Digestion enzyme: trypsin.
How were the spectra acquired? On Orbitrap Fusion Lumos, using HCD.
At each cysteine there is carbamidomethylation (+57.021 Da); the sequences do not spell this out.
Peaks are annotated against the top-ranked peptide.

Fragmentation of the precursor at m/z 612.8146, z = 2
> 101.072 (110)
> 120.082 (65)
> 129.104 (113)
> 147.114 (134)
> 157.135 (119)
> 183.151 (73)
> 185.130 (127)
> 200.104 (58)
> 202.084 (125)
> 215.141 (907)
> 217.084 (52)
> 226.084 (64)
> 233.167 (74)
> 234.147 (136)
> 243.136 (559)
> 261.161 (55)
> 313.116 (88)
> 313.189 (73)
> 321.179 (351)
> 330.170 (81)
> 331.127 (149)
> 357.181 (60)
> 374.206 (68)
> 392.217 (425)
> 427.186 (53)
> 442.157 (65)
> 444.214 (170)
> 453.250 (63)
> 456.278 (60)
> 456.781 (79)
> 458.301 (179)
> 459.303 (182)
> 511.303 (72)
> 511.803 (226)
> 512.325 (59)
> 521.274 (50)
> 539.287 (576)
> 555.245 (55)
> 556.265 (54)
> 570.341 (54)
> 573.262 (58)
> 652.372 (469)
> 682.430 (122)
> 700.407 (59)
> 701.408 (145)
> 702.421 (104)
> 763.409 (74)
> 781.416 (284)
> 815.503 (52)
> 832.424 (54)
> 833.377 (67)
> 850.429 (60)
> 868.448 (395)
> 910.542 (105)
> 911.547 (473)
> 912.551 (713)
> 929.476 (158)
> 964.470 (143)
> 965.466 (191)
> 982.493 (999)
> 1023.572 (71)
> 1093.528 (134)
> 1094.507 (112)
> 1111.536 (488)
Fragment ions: 982.493 -> y9; 215.141 -> a2; 539.287 -> y5; 243.136 -> b2; 1111.536 -> y10; 652.372 -> y6; 392.217 -> y4; 868.448 -> y8; 321.179 -> y3; 781.416 -> y7; 965.466 -> y9-NH3; 444.214 -> b4; 331.127 -> ENS internal; 234.147 -> y2; 1093.528 -> y10-H2O; 147.114 -> y1; 202.084 -> NS internal; 129.104 -> y1-H2O; 1094.507 -> y10-NH3; 313.116 -> ENS-H2O internal; 330.170 -> SEL internal; 763.409 -> y7-H2O; 233.167 -> LF-CO internal; 374.206 -> y4-H2O; 120.082 -> immonium F; 357.181 -> b3; 573.262 -> b5; 261.161 -> LF internal; 555.245 -> b5-H2O; 427.186 -> b4-NH3; 217.084 -> SE internal; 521.274 -> y5-H2O
Suggested sequence: IENSELFASSK
Estimated confidence: 0.99
Modified residues: none
Chemical formula: C53H85N13O20
Theoretical neutral mass: 1223.6034 Da
Share of listed intensity explained: 65%
Precursor neutral mass: 1223.615 Da
Residues whose order the peaks leave open: none